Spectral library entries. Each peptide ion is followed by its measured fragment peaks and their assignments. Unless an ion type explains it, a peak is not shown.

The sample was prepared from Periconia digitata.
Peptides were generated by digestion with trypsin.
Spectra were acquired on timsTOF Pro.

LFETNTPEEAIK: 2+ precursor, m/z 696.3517
233.165=11 a2
331.230=10 y3
390.201=11 b3
473.231=4 b4-H2O
492.757=4 y9-H2O 2+
686.366=62 y6
706.340=14 b6
769.417=5 y7-H2O
786.357=5 b7-NH3
787.414=39 y7
901.467=30 y8
1002.508=100 y9
1113.535=10 y10-H2O
1131.549=69 y10
1278.600=35 y11
Estimated confidence: 99%

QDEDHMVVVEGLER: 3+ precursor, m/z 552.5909
304.160=6 y2
417.239=7 y3
456.253=7 y4-H2O
468.694=9 b8-H2O 2+
474.263=71 y4
518.733=6 b9-NH3 2+
546.585=37 p-H2O 3+
582.754=12 b10-H2O 2+
584.812=5 y10 2+
603.306=100 y5
607.200=19 b5-H2O
608.185=33 b5-NH3
702.375=88 y6
706.835=11 y12 2+
756.254=6 b6
801.443=53 y7
838.288=65 b7-NH3
855.319=27 b7
900.504=9 y8
937.365=57 b8-NH3
954.395=19 b8
1527.708=37 y13
1655.761=65 p
Estimated confidence: 99%

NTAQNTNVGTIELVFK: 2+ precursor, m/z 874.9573
294.179=7 y2
393.242=14 y3
397.179=8 b4-H2O
415.191=13 b4
529.234=16 b5
613.257=9 b6-NH3
630.276=18 b6
635.376=18 y5
744.323=9 b7
748.462=16 y6
825.373=7 b8-H2O
826.370=39 b8-NH3
843.393=34 b8
849.511=11 y7
883.382=5 b9-NH3
900.414=5 b9
906.527=100 y8
983.445=5 b10-H2O
1005.594=32 y9
1119.637=48 y10
1202.664=7 y11-H2O
1220.685=21 y11
1225.575=10 b12-H2O
1243.573=7 b12
1334.722=38 y12
1462.774=67 y13
1515.809=19 y14-H2O
1533.812=62 y14
1617.839=33 y15-NH3
1634.869=11 y15
Estimated confidence: 99%